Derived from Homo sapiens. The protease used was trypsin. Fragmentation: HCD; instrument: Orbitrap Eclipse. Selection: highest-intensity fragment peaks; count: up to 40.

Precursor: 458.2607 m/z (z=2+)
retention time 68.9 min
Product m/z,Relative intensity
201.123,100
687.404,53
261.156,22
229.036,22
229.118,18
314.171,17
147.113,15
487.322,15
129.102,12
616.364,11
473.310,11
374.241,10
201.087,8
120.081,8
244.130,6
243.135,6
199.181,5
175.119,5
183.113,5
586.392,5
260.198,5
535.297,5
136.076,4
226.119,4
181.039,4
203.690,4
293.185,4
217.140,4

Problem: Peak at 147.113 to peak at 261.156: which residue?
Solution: Gap of 114.043 observed, consistent with residue mass 114.043 for asparagine (N).

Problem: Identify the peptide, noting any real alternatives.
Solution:
1. DLAELINK (prob. 99%)

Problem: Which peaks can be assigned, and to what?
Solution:
- a2, 201.123
- y6, 687.404
- y2, 261.156
- b2, 229.118
- internal LAE, 314.171
- y1, 147.113
- y4, 487.322
- y1-H2O, 129.102
- y5, 616.364
- y3, 374.241
- internal AE, 201.087
- y2-NH3, 244.130
- internal EL, 243.135

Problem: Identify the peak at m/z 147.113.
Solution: The peak at m/z 147.113 is y1: the last residue (K), charge 1+.

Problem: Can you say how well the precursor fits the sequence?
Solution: The theoretical m/z is 458.2609, which gives an error of -0.5 ppm.

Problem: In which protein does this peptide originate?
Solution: Protein-tyrosine kinase 2-beta (PTK2B, Q14289), residues 949 to 956.

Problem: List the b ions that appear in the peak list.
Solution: b2.